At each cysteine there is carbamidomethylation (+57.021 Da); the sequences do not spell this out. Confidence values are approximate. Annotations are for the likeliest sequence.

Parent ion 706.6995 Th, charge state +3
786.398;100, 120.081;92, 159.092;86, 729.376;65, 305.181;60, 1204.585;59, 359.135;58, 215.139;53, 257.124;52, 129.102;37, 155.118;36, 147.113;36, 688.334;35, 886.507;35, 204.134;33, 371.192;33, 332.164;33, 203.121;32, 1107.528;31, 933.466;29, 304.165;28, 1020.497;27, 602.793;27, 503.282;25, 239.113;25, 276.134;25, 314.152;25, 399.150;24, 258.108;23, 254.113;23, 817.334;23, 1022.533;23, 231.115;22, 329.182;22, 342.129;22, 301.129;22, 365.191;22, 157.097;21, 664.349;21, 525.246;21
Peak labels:
  147.113 y_1 +K
  503.282 y_4 +DLQ
  729.376 y_6 +PE
  365.191 y_6++
  786.398 y_7 +G
  933.466 y_8 +F
  1020.497 y_9 +S
  1107.528 y_10 +S
  1204.585 y_11 +P
  602.793 y_11++
  231.115 b_2 +VM
  332.164 b_3 +T
  688.334 b_6 +VQE
  129.102 y_1-H2O
  314.152 b_3-H2O
  203.121 a_2
  304.165 a_3
  258.108 internal QE
  329.182 internal TVQ
  342.129 internal PED
  371.192 internal QEL
  399.150 internal GPED
  120.081 immonium F
Best hit: VMTVQELLPSSFGPEDLQK (99%)
Mods: none
Theoretical neutral mass: 2117.0715 Da
Matched intensity: 58%
Bond coverage: 11 of 18
From protein: Cytidine deaminase (CDA, P32320)
Protein positions: 126-144
Organism: Homo sapiens
Residues the ladder does not order: V1-M2, V4-E6, P14-E15, D16-Q18

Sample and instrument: The analysed material came from Homo sapiens. Sample conditions: clinical group: histologically normal; time: adult; material: monocytes; extract: basic reversed-phase peptide fractionation; method: basic reversed-phase fractionation, LTQ Orbitrap Elite; fraction: 16. Dissociation method: HCD.